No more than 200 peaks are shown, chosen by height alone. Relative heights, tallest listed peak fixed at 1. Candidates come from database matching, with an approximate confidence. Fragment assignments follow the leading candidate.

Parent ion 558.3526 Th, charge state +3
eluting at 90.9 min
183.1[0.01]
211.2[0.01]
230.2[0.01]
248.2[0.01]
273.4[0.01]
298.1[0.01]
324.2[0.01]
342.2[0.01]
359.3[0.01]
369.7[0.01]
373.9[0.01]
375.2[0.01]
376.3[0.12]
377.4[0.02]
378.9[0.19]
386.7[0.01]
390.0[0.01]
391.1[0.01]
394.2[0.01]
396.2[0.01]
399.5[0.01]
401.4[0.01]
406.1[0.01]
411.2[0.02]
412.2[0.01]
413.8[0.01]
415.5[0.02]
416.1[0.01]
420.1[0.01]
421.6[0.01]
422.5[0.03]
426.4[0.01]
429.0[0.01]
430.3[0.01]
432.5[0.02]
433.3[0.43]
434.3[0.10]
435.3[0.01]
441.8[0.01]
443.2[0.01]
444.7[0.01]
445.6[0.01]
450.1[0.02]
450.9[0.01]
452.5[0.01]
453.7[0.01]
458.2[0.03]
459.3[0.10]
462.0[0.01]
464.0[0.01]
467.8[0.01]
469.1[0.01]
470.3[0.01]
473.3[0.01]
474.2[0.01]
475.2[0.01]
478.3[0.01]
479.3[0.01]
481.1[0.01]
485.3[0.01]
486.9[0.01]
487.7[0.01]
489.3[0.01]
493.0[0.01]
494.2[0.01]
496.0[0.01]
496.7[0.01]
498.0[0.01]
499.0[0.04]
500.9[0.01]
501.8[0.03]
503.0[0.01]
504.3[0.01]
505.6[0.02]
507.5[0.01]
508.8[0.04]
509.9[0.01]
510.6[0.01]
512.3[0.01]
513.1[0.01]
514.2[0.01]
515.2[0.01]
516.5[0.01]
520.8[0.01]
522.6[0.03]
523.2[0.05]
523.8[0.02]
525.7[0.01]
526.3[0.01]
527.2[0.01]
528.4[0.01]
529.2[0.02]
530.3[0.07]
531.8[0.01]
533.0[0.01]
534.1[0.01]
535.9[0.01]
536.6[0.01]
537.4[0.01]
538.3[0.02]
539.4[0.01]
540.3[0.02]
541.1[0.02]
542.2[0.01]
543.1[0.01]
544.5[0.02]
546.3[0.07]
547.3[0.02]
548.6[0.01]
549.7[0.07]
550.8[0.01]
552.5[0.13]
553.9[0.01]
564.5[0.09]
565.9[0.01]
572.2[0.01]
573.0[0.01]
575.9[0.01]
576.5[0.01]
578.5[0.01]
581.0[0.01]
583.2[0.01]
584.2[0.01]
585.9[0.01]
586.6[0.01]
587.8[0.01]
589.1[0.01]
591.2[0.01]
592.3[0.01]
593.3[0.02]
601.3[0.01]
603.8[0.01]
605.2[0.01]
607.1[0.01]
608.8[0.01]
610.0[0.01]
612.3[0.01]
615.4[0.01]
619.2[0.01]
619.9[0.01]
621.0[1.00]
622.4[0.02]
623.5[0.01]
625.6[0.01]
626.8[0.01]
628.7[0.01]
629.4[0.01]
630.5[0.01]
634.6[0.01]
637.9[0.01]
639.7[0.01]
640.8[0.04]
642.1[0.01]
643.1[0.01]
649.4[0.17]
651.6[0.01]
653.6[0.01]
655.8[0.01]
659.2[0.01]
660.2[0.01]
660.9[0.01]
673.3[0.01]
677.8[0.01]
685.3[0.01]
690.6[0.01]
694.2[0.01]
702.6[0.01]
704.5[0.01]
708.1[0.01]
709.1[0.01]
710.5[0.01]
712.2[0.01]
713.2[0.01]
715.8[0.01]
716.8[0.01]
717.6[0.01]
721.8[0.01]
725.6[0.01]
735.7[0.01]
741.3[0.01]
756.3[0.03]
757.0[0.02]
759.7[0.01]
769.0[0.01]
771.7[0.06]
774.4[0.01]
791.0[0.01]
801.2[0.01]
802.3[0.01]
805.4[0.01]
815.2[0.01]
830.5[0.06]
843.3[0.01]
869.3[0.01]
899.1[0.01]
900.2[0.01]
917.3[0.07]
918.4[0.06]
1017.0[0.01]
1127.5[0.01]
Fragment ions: 376.3 = y1, 433.3 = y2, 546.3 = y3, 756.3 = y5, 378.9 = y5²⁺, 422.5 = y6²⁺, 830.5 = b6, 917.3 = b7, 459.3 = b7²⁺, 564.5 = b9²⁺, 621.0 = b10²⁺, 649.4 = b11²⁺, 450.1 = b7-H2O²⁺, 552.5 = precursor-H2O³⁺, 377.4 = y1 M+1, 434.3 = y2 M+1, 547.3 = y3 M+1
Rank 1: [TMT6plex]-SVIMGLSPILGK[TMT6plex], almost certain, 99%
PTMs: a TMT 6/10/11-plex tag on the N-terminus and a TMT 6/10/11-plex tag on K12
Share of listed intensity explained: 62%
Cleavages seen: 5 of 11
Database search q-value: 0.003
Protein match: Serine/threonine-protein phosphatase 2A 65 kDa regulatory subunit A alpha isoform (Ppp2r1a, Q76MZ3)
Precursor neutral mass: 1672.036 Da
Specificity: one end was not made by the enzyme
Order taken from the database: S1-L6, P8-I9

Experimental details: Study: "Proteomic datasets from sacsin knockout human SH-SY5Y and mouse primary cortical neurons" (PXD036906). Taxonomy: Mus musculus. Proteins were proteolysed with trypsin. Precursors were fragmented using CID. Expect fragment mass errors of up to 0.5 m/z.